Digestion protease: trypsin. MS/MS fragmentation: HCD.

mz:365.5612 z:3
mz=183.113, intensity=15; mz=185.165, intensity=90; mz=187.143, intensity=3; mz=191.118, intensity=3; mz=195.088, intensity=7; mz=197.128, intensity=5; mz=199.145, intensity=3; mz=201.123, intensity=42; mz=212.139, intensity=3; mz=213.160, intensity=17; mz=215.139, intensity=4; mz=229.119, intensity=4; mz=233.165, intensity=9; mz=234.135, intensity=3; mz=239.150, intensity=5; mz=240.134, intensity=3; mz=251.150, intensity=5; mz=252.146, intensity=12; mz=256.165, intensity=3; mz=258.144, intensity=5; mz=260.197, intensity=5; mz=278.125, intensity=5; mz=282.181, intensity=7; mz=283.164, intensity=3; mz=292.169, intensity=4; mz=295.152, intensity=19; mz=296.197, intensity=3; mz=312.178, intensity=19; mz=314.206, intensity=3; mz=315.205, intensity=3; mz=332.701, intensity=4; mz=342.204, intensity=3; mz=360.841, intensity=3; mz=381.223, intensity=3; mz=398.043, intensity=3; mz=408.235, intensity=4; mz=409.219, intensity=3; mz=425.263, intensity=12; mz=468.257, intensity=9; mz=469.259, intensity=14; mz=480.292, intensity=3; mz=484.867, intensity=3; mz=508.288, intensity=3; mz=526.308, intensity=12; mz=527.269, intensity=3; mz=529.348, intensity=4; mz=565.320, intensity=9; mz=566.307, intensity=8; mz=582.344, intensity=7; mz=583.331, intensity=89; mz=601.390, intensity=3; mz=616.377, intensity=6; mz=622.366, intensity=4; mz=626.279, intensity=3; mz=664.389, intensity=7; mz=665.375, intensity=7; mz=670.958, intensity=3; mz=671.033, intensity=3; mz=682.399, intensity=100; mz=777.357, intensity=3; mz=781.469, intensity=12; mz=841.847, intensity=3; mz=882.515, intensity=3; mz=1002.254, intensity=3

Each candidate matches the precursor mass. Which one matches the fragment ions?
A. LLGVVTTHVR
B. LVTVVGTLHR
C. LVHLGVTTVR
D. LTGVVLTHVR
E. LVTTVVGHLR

The answer is B. In terms of matched b and y ions, the counts are 0 for A, 10 for B, 2 for C, 1 for D and 5 for E.

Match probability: 0.99
Peak labels: 682.40 y6; 185.17 a2; 583.33 y5; 201.12 int. VT; 295.15 y2-NH3; 312.18 y2; 213.16 b2; 183.11 int. VT-H2O; 526.31 y4; 781.47 y7; 425.26 y3; 565.32 y5-H2O; 566.31 y5-NH3; 664.39 y6-H2O; 665.38 y6-NH3; 197.13 int. TL-H2O; 258.14 int. VGT; 251.15 int. LH; 292.17 y5 2+; 215.14 int. TL; 332.70 y6-H2O 2+; 408.24 y3-NH3; 296.20 b3-H2O; 283.16 y5-H2O 2+; 187.14 int. TL-CO; 314.21 b3; 240.13 int. VGT-H2O; 882.52 y8; 256.17 int. VVG; 199.15 int. VV; 409.22 int. GTLH